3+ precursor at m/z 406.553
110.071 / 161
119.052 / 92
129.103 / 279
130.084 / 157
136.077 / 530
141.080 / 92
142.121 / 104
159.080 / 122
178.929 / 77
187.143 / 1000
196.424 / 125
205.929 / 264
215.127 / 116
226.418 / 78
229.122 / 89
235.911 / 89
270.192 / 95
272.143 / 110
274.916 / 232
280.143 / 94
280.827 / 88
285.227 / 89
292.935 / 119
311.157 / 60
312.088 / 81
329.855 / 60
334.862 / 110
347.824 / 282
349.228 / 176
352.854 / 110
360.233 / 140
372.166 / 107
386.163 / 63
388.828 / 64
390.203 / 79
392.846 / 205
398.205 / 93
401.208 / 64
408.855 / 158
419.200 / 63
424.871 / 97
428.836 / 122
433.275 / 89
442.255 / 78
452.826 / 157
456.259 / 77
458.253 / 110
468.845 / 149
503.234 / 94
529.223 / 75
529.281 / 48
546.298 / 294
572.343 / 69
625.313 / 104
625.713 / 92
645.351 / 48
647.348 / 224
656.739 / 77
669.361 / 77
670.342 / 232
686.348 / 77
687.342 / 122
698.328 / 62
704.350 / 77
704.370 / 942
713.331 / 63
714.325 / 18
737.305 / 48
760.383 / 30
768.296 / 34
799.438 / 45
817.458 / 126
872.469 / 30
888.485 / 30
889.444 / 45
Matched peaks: 360.233 y3, 546.298 y5, 647.348 y6, 704.370 y7, 817.458 y8, 888.485 y9, 401.208 b4, 529.281 y5-NH3, 686.348 y7-H2O, 687.342 y7-NH3, 799.438 y8-H2O, 187.143 a2
Top candidate: TIDAIGTGEKGR
Probability correct: 0.99
Also possible: nothing close
PTMs: none
Elemental formula: C50H88N16O19
Calculated mass: 1216.6412 Da
Backbone bonds with an ion: 6 of 11
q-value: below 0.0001
Source protein: Fructose-bisphosphate aldolase (fba, P19537)
Residues: 190-201
Organism: Corynebacterium glutamicum
Measured neutral mass: 1216.637 Da
Order not shown by the fragments: T1-D3, G8-E9, K10-R12

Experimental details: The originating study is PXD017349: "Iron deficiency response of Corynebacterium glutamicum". Material from Corynebacterium glutamicum ATCC 13032 was analysed. The peptides result from digestion with trypsin. Mass spectrometer: TripleTOF 6600.